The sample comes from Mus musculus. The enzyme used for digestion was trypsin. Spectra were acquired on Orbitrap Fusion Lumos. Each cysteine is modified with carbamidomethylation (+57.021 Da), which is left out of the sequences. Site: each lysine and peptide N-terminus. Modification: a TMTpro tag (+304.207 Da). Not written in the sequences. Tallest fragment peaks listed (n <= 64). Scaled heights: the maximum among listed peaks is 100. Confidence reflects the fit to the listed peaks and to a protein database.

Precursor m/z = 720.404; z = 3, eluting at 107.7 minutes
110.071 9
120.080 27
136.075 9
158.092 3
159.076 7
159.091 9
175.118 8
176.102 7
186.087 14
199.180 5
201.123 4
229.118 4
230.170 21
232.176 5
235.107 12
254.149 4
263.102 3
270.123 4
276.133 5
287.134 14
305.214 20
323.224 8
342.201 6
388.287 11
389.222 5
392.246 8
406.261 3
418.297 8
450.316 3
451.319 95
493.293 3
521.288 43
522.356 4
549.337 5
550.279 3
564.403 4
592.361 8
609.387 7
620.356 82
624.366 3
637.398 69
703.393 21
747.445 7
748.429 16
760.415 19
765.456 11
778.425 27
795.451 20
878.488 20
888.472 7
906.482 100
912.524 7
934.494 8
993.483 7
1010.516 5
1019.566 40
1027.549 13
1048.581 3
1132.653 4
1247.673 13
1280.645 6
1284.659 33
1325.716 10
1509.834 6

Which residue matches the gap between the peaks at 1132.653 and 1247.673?
Measured gap 115.020 versus residue mass 115.027: a match to aspartate (D).

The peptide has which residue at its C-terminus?
Lysine (K).

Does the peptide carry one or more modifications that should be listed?
No, nothing to report.

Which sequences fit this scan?
SEVTGQLIDFQWK
Est. probability: 99%
Close rivals: n/a

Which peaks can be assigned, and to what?
b6: 906.482
y1: 451.319
b3: 620.356
y2: 637.398
b2: 521.288
b7: 1019.566
F immonium: 120.080
b5: 778.425
b4-H2O: 703.393
whole tag: 305.214
a6: 878.488
b5-H2O: 760.415
y3-NH3: 748.429
int(TGQ): 287.134
int(GQ): 186.087
b9: 1247.673
y5: 1027.549
int(DF-CO): 235.107
y3: 765.456
W immonium: 159.091
a3: 592.361
b1: 392.246
y3-H2O: 747.445
y4: 912.524
b6-H2O: 888.472
int(TG): 159.076
int(LID): 342.201
int(FQ): 276.133
y5-NH3: 1010.516
int(EV): 229.118
b8: 1132.653
int(VT): 201.123
a2: 493.293
int(DF): 263.102
int(GQ-CO): 158.092

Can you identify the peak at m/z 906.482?
What appears at m/z 906.482 is b6, namely the first 6 residues (SEVTGQ), charge 1+.

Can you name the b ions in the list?
b1, b2, b3, b5, b6, b7, b8 and b9.

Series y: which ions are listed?
y1, y2, y3, y4 and y5.

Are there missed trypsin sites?
Missed sites: 0.